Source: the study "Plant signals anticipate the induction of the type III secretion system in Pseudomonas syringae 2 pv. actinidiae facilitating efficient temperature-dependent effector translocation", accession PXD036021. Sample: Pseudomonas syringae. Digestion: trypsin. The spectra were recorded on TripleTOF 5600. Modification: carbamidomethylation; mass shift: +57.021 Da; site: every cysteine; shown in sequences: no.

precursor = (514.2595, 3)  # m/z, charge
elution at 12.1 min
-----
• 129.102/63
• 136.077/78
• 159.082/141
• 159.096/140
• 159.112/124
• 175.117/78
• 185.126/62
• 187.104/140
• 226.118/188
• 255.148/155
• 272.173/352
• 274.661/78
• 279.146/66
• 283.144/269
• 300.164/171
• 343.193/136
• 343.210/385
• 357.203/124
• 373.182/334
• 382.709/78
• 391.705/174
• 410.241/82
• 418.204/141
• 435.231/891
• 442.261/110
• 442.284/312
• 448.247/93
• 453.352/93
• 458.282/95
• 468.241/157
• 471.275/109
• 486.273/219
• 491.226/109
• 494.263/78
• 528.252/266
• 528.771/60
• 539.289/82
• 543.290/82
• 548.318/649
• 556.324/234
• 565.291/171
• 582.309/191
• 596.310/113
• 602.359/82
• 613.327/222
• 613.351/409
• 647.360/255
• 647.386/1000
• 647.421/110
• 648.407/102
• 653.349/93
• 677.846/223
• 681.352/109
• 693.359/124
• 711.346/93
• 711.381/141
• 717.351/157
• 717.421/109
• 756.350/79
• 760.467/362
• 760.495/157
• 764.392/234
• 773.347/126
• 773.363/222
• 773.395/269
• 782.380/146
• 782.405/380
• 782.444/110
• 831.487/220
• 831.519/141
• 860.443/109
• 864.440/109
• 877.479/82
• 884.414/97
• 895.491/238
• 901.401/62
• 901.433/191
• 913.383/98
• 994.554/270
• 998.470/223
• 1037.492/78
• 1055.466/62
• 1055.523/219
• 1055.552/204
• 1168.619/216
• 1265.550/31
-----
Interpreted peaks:
- 159.112: a(2)
- 175.117: y(1)
- 255.148: y(2)-NH3
- 272.173: y(2)
- 343.210: y(3)
- 373.182: b(3)
- 442.284: y(4)
- 486.273: b(4)
- 491.226: y(9)-NH3++
- 528.252: y(10)++
- 539.289: y(5)-NH3
- 543.290: b(5)
- 556.324: y(5)
- 596.310: y(6)-NH3
- 613.351: y(6)
- 677.846: y(12)++
- 756.350: y(7)-NH3
- 773.363: y(7)
- 884.414: y(8)-NH3
- 901.433: y(8)
- 998.470: y(9)
- 1055.523: y(10)
Putative IDs:
- SVWLGPQCGNVAPR: firm, 99%
Chemical formula: C67H105N21O19S
Bonds covered: 12 of 13
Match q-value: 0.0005
Protein match: DUF3617 domain-containing protein (YA0595_15315, A0AAW4E141)
Protein positions: 159-172
Residues whose order the peaks leave open: S1-V2